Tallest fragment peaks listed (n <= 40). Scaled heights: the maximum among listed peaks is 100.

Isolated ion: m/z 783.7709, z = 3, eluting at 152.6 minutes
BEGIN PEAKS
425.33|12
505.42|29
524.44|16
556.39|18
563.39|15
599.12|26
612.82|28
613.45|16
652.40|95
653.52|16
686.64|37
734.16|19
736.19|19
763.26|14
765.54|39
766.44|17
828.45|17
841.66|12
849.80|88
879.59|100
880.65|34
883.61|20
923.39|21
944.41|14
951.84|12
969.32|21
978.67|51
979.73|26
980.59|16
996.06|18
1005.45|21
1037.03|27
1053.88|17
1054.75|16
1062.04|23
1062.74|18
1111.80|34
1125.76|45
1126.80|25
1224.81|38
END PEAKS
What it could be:
1. IILSDQNVK[+43.0058]GIFVNIFGGIMK | highly likely
Theoretical neutral mass: 2348.2926 Da | Precursor error: -0.7 ppm | Explained intensity: 79% | Backbone bonds with an ion: 11 of 20 | Source protein: Succinate--CoA ligase [ADP-forming] subunit beta (sucC, P80886) | Protein positions: 304-324 | Species: Bacillus subtilis | Precursor neutral mass: 2348.291 Da | Residues the ladder does not order: L3-V8, K9-G10, G18-I19, M20-K21
Fragment matches: y5 505.42; b5-H2O 524.44; b10²⁺ 556.39; y10²⁺ 563.39; b11²⁺ 612.82; y6 652.40; y6 isotope 653.52; b12²⁺ 686.64; y13²⁺ 734.16; b13²⁺ 736.19; y7 765.54; y7 isotope 766.44; b15²⁺ 849.80; y8 879.59; y8 isotope 880.65; b8 883.61; b16²⁺ 923.39; b17²⁺ 951.84; y9 978.67; y9 isotope 979.73; b19²⁺ 1037.03; y19²⁺ 1062.04; b10 1111.80; y10 1125.76; y10 isotope 1126.80; b11 1224.81

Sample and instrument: The origin of the sample is Bacillus subtilis subsp. subtilis str. 168. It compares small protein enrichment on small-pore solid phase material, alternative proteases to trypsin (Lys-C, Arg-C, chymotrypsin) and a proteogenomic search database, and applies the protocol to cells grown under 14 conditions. Conditions of this sample: strain: 168 trp+; material: cells; extract: Lys-C digest; method: LTQ Orbitrap Elite, CID. Digestion enzyme: trypsin. MS2 fragmentation method: CID. MS2 resolution: low (0.5 m/z tolerance).